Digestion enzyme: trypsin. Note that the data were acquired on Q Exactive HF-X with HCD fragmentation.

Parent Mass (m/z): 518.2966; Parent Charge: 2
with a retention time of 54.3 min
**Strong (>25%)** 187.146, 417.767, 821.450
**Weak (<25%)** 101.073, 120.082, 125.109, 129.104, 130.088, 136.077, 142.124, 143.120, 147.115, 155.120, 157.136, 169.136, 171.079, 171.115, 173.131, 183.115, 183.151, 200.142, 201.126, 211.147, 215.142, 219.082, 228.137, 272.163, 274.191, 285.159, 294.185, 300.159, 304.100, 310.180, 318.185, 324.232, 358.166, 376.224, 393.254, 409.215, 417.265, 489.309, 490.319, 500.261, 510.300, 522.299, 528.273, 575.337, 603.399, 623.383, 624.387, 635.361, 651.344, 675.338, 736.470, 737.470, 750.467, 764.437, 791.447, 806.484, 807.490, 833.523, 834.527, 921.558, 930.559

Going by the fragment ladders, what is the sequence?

At charge 2+, a precursor m/z of 518.2966 gives a neutral mass of 1034.579 Da.

Series: y; read from: C-terminus; start: water plus a proton (19.018):
y1 147.115: +128.097 = K
y2 294.185: +147.070 = F
y3 409.215: +115.030 = D
y4 522.299: +113.084 = L/I
y5 651.344: +129.045 = E
y7 821.450: +170.106 = maybe A + V, or G + L/I; order not shown
From the end of the y ladder to the whole peptide (MH+): 214.14 = maybe L/I + T; order not shown

b-ion ladder, read starting at the N-terminus, from a single proton (1.007):
b2 215.142: +214.135 = maybe L/I + T; order not shown
b3 272.163: +57.021 = G

Across the two ladders, b 272.163 to the complement of y 651.344: 113.09 = L/I

Reading, N- to C-terminus: <gap 214.135>GLELDFK (unresolved stretches are given as masses). L stands for leucine or isoleucine, which have the same mass.

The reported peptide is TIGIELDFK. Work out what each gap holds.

TI accounts for the 214.135 gap (calc. 214.132).
Whole peptide: calculated 1034.565 Da, measured 1034.579.

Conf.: 99%
What each peak is:
* 120.08 = immonium F
* 129.10 = y1-H2O
* 130.09 = y1-NH3
* 143.12 = internal-IG-CO
* 147.12 = y1
* 171.12 = internal-IG
* 187.15 = a2
* 215.14 = b2
* 272.16 = b3
* 294.19 = y2
* 300.16 = internal-GIE
* 358.17 = internal-ELD
* 409.22 = y3
* 522.30 = y4
* 651.34 = y5
* 821.45 = y7
Looks chimeric with: LSPLLSIYK [z=2] - b2 201.13, y2 310.18, y4 510.30, y5 623.38, y6 736.47, y7 833.52